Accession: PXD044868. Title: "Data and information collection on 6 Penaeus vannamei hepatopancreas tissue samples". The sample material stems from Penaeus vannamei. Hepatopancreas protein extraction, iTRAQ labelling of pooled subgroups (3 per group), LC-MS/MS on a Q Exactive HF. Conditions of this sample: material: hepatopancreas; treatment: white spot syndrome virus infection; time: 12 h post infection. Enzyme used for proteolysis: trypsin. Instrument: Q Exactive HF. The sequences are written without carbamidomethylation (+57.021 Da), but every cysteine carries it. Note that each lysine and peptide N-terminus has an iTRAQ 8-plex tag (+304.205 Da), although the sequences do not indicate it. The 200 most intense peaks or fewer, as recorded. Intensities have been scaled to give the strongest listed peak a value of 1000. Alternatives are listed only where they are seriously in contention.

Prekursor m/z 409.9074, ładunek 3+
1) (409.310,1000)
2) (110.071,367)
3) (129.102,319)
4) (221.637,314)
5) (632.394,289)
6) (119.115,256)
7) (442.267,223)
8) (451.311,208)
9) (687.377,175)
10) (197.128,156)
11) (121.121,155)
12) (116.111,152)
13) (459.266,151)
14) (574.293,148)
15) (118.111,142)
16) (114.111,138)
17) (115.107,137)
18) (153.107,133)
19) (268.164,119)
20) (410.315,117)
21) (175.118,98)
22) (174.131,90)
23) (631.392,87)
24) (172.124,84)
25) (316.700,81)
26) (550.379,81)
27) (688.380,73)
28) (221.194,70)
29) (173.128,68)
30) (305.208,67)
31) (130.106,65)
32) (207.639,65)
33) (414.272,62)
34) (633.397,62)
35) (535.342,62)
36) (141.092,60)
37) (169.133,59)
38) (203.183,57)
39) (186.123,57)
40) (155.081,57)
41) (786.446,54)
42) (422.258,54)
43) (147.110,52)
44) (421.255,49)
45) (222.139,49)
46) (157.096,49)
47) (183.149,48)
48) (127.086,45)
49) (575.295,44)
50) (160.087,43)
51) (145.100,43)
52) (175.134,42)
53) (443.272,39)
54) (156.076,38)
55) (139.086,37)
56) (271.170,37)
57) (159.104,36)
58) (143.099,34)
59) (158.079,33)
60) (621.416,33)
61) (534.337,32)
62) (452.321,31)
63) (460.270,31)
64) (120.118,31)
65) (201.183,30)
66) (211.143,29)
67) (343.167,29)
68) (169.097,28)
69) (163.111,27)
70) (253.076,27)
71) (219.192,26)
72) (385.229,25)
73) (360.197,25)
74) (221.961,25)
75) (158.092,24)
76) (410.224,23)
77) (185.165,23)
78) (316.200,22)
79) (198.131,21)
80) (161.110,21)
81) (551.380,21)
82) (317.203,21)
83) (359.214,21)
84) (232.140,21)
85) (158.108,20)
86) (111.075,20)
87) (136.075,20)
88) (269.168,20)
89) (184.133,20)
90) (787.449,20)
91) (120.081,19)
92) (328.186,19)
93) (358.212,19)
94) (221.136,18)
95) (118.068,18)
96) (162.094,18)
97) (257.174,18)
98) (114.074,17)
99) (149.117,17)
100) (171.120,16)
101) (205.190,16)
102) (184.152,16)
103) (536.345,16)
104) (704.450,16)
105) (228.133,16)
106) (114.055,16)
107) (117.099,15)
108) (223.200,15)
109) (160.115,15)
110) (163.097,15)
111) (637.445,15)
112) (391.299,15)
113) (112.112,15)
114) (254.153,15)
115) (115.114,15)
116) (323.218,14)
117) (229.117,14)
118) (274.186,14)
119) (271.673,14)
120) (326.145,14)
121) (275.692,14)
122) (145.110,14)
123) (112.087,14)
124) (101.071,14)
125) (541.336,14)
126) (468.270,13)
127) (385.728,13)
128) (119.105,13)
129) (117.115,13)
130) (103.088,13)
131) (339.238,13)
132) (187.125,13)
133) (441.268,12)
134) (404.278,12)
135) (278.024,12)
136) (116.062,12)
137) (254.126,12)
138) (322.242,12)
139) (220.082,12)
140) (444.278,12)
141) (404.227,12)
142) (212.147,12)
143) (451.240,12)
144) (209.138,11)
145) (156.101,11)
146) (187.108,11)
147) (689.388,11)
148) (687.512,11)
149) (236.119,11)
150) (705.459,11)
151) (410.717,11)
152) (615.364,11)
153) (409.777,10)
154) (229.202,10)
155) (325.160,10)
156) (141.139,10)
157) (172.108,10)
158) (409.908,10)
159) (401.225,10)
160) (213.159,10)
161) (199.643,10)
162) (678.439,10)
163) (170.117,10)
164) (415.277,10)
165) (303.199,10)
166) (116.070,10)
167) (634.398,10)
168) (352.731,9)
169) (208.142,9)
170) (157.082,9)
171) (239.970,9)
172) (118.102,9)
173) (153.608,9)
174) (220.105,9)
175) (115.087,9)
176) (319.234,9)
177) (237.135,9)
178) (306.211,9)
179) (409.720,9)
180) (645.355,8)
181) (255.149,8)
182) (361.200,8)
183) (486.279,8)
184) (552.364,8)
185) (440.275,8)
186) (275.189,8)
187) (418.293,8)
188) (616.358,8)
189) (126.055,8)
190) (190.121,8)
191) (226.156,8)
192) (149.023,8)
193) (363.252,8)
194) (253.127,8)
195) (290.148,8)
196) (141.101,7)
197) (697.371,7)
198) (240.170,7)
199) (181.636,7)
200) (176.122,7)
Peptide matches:
- HVLDVQGR - firm
Modifications: only the fixed ones | Elemental formula: C46[13C]7H90N17[15N]O15 | Monoisotopic mass: 1226.7038 Da | Error: -2.8 ppm | Matched intensity: 36% | Backbone bonds with an ion: 7 of 7 | Source protein: Protein mesh (C7M84_003489, A0A423TMW9) | Organism: Penaeus vannamei | Measured neutral mass: 1226.700 Da
Matched peaks: 101.071 = Imm-Q, 110.071 = Imm-H, 111.075 = Imm-H M+1, 112.087 = Imm-R-NH3, 114.111 = reporter ion, 115.107 = reporter ion, 115.114 = reporter ion, 116.111 = reporter ion, 117.115 = reporter ion, 118.102 = reporter ion, 118.111 = reporter ion, 119.105 = reporter ion, 119.115 = reporter ion, 120.118 = reporter ion, 121.121 = reporter ion, 158.092 = y1-NH3, 175.118 = y1, 176.122 = y1 M+1, 221.637 = b1++, 222.139 = b1++ M+1, 232.140 = y2, 271.170 = b2++, 271.673 = b2++ M+1, 328.186 = int(VLD), 343.167 = y3-NH3, 360.197 = y3, 361.200 = y3 M+1, 385.229 = b4++, 385.728 = b4++ M+1, 404.227 = p-NH3+++, 409.908 = p+++, 414.272 = a1, 415.277 = a1 M+1, 442.267 = b1, 443.272 = b1 M+1, 444.278 = b1 M+2, 459.266 = y4, 460.270 = y4 M+1, 541.336 = b2, 574.293 = y5, 575.295 = y5 M+1, 687.377 = y6, 688.380 = y6 M+1, 689.388 = y6 M+2, 786.446 = y7, 787.449 = y7 M+1